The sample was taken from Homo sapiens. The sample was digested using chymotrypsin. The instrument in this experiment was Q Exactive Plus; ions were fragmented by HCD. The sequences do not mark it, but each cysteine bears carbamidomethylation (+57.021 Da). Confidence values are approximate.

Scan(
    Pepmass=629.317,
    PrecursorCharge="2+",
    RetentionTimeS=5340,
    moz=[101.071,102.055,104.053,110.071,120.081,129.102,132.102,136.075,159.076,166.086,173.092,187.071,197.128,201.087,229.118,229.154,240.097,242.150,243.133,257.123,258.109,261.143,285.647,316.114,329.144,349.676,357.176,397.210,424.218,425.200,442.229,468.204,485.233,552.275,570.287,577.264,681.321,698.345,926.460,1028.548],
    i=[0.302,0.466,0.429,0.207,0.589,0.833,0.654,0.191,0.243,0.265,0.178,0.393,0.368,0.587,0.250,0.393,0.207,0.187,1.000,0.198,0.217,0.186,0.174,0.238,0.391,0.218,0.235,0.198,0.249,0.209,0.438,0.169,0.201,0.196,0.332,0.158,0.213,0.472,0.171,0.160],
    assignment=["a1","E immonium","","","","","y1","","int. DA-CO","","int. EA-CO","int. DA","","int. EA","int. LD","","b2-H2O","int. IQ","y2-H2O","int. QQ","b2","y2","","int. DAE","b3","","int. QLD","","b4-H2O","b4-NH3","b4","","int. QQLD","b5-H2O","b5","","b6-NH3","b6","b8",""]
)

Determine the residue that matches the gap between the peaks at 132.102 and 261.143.
The spacing of 129.041 matches glutamate (E), whose residue mass is 129.043.

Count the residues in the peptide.
The peptide is 11 residues long.

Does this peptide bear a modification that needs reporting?
Modifications to report: none.

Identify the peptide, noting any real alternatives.
QEAIQQLDAEL
Conf.: 99%

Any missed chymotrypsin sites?
Missed after L7; count 1.